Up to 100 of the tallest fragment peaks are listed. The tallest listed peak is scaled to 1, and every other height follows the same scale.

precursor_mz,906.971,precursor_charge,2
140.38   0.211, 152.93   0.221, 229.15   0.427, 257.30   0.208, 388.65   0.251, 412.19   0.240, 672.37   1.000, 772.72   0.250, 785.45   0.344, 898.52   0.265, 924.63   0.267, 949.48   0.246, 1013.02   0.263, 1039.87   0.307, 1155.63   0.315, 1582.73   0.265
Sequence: AASEAEVEQLLSERAPL
ID confidence: 90%
Monoisotopic mass: 1811.9265 Da
Explained intensity: 51%
Cleavages seen: 5 of 16
Measured neutral mass: 1811.927 Da
Matched peaks: 229.15 [y2]; 672.37 [y6]; 785.45 [y7]; 898.52 [y8]; 1155.63 [y10]; 412.19 [b5-H2O]

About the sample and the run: The sample was digested using chymotrypsin. Mass spectrometer Q Exactive, fragmentation HCD.